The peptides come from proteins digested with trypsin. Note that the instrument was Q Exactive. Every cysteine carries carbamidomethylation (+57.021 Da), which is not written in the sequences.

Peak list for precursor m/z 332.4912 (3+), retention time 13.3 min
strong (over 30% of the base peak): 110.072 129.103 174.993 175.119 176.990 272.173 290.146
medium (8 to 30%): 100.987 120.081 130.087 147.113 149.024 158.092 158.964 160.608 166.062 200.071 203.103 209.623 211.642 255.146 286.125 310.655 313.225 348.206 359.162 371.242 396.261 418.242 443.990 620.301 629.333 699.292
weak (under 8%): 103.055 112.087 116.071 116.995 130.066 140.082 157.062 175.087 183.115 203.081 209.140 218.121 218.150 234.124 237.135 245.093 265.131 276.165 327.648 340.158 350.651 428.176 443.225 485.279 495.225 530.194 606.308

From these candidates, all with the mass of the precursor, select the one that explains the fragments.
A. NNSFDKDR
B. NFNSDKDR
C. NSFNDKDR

Answer: B
Totals of matched b and y ions: 4 for A, 6 for B and 4 for C.

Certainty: 0.95
Assigned peaks: 112.087 Imm-R-17, 120.081 Imm-F, 158.092 y1-17, 175.119 y1, 209.623 y3(2+), 234.124 a2, 245.093 b2-17, 290.146 y2, 310.655 y5(2+), 359.162 y6-17(2+), 418.242 y3, 620.301 y5